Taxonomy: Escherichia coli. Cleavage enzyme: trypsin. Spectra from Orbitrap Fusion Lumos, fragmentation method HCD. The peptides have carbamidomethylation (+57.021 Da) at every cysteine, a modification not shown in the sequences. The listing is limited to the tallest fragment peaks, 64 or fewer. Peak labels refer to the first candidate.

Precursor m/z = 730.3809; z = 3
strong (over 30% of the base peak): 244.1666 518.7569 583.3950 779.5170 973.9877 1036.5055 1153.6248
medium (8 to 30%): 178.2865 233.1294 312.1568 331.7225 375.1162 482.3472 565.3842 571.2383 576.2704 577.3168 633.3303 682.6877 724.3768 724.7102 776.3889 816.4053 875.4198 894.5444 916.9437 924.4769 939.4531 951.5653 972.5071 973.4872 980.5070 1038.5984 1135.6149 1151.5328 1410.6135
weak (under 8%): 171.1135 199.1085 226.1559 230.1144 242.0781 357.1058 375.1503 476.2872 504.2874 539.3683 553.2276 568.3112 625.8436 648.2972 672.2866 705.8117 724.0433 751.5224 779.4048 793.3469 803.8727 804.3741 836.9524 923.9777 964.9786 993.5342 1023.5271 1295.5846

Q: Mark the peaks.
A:
y2 244.17
y4 504.29
y5 633.33
y6 776.39
y7 939.45
y8 1036.51
y8^2+ 518.76
y9 1151.53
y9^2+ 576.27
y11 1295.58
y11^2+ 648.30
y12 1410.61
y12^2+ 705.81
y14^2+ 803.87
b4 482.35
b5 583.40
b7 779.52
b8 894.54
b9 951.57
b9^2+ 476.29
b10 1038.60
b11 1153.62
b11^2+ 577.32
b12^2+ 625.84
b16^2+ 916.94
b17^2+ 973.49
y2-H2O 226.16
y8-CH4SO 972.51
b5-H2O 565.38
b6-H2O^2+ 331.72
b11-H2O 1135.61
b11-H2O^2+ 568.31
b17-NH3^2+ 964.98
a7 751.52
precursor-H2O^3+ 724.38
precursor-NH3^3+ 724.71
internal TP-CO 171.11
internal TP 199.11
internal PVD 312.16
internal DGSD 375.12
internal PVDGSD 571.24
internal PYE[+14.0157]EM[+15.9949]I 793.35
y14^2+ M+1 804.37
b17^2+ M+1 973.99

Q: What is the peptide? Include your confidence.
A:
* RLVITPVDGSDPYE[+14.0157]EM[+15.9949]IPK	0.85

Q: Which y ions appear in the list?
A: y2, y4, y5, y6, y7, y8, y9, y11, y12 and y14.

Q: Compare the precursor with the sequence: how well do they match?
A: Referenced to the computed m/z of 730.3768, the error is +5.6 ppm.